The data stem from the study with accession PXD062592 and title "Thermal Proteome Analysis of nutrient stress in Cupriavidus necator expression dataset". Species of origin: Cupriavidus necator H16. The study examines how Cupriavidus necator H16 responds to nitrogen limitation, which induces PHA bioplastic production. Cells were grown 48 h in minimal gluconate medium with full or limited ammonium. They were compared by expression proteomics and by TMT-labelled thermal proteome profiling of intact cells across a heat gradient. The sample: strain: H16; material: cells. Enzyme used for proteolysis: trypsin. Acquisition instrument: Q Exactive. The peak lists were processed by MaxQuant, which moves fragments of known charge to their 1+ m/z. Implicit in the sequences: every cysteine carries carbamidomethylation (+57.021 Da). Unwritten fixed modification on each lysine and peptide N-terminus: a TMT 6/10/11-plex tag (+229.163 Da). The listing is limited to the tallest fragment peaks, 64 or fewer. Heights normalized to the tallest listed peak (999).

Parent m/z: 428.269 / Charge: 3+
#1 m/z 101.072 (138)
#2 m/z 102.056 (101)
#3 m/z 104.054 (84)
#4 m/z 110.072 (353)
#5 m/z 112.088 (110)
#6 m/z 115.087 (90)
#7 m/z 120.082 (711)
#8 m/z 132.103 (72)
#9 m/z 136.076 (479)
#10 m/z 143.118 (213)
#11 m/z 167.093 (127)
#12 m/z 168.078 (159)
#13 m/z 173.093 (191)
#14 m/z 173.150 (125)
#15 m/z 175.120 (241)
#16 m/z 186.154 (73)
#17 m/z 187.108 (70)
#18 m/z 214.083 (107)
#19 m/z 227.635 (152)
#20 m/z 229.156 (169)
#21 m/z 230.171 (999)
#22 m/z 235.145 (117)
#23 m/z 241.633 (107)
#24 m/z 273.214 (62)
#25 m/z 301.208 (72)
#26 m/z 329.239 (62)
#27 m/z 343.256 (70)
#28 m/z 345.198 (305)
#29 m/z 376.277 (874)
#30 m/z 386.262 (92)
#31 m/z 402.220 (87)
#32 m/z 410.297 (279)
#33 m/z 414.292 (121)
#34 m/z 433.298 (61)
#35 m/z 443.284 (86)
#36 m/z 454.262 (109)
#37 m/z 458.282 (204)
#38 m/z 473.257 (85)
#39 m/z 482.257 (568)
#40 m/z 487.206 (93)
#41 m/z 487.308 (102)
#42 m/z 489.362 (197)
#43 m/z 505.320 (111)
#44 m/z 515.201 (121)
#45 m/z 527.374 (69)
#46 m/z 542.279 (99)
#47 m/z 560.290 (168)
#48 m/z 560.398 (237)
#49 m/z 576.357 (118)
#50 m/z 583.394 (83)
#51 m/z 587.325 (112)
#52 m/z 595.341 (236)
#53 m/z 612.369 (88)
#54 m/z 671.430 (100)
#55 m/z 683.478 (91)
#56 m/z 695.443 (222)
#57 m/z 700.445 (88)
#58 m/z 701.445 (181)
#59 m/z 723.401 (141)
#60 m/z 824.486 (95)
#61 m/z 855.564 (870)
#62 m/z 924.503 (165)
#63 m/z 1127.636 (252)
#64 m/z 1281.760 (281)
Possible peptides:
#1 DHLQAIK (prob. 0.99)
PTMs: only the fixed ones
Chemical formula: C52[13C]8H101N13[15N]2O15
Share of listed intensity explained: 35%
Bond coverage: 6 of 6
Protein match: GTPase Obg (obg, Q0K6P6)
Precursor neutral mass: 1281.785 Da
Residues the ladder does not order: none
Interpreted peaks: 376.277 -> y1 +K, 489.362 -> y2 +I, 560.398 -> y3 +A, 345.198 -> b1 +D, 482.257 -> b2 +H, 241.633 -> b2++, 595.341 -> b3 +L, 723.401 -> b4 +Q, 454.262 -> b6++ +AI, 671.430 -> y4-NH3, 101.072 -> immonium Q, 110.072 -> immonium H, 230.171 -> cleaved tag